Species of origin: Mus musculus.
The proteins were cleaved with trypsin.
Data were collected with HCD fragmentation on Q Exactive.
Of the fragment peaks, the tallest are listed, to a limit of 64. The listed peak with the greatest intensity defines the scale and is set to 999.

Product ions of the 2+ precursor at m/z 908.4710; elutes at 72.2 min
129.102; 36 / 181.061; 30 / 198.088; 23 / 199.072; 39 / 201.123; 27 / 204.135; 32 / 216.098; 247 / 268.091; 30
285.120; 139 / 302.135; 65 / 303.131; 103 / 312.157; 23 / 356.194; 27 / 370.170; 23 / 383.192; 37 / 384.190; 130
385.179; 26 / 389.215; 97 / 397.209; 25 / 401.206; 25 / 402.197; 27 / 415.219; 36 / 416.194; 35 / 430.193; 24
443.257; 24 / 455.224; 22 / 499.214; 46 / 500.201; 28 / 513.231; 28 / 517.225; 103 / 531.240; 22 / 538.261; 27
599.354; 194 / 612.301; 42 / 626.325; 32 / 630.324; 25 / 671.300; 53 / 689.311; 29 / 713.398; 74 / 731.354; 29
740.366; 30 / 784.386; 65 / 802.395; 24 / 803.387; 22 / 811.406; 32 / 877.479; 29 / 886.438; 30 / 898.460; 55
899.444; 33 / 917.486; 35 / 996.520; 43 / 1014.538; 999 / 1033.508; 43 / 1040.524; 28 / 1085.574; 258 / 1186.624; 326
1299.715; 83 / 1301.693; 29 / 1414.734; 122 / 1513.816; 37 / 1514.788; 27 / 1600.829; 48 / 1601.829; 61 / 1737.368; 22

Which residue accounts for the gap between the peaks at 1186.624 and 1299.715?
A residue mass of 113.084, that of leucine or isoleucine (L/I), matches the observed gap of 113.091.

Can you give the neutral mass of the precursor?
1814.927 Da, i.e. (m/z − 1.00728) × 2.

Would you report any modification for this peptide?
No.

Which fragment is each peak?
1014.538 y11
1186.624 y13
1085.574 y12
216.098 b2
599.354 y7
285.120 b3-H2O
384.190 b4-H2O
1414.734 y15
517.225 b5
303.131 b3
389.215 y5
1299.715 y14
713.398 y8
784.386 b8-H2O
302.135 internal SVD
1601.829 y17 M+1
1600.829 y17
499.214 b5-H2O
612.301 b6-H2O
199.072 b2-NH3
1513.816 y16
129.102 y1-H2O
415.219 internal SVDI
416.194 internal PGFN
917.486 y10
899.444 b9
204.135 y2
731.354 b7
500.201 b5-NH3
402.197 b4
401.206 internal DITA
802.395 b8
430.193 internal QSVD
198.088 b2-H2O

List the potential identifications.
SQSVDITAPGFNPLGGAGK
Probability: 99%